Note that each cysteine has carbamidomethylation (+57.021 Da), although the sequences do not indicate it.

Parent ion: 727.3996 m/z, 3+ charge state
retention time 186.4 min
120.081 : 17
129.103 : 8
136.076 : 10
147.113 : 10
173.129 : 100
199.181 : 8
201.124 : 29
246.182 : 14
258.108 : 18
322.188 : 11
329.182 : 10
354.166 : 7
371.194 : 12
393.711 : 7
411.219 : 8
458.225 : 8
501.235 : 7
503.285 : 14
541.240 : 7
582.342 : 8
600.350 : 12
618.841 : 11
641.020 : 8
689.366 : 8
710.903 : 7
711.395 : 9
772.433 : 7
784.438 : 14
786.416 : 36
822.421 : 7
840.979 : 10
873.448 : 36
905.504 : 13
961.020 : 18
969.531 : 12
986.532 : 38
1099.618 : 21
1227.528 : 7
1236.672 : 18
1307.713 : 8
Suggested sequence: [+42.0106]-SLQELFLAHILSPWGAEVK (confident, 99%)
Elemental formula: C103H158N24O28
Share of listed intensity explained: 81%
Backbone bonds with an ion: 14 of 18
Source protein: Poly [ADP-ribose] polymerase 1 (PARP1, P09874)
Residues: 468-486
Stretches of unproven order: S1-L2, L7-A8, G15-E17
Ion assignments: 173.129 = internal-LS-CO, 986.532 = y9, 786.416 = y7, 873.448 = y8, 201.124 = internal-LS, 1099.618 = y10, 1236.672 = y11, 961.020 = y17-NH3++, 258.108 = internal-QE, 120.081 = imm(F), 503.285 = y5, 784.438 = y14++, 246.182 = y2, 905.504 = y16++, 969.531 = y17++, 371.194 = b3, 322.188 = internal-LAH, 618.841 = y11++, 147.113 = y1, 840.979 = y15++, 129.103 = y1-H2O, 689.366 = y6, 354.166 = b3-NH3, 393.711 = y7++, 710.903 = y13++, 541.240 = internal-PWGAE

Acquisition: The sample analysed here came from Homo sapiens. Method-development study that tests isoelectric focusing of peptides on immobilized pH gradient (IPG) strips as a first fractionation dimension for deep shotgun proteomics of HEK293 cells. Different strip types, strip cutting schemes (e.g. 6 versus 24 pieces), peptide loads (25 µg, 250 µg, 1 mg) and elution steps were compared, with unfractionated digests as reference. Sample details: run type: fraction series; strain: HEK293; material: cells; dose: 250 µg peptide; fraction: 04. The sample was digested using trypsin. Fragmentation method: HCD.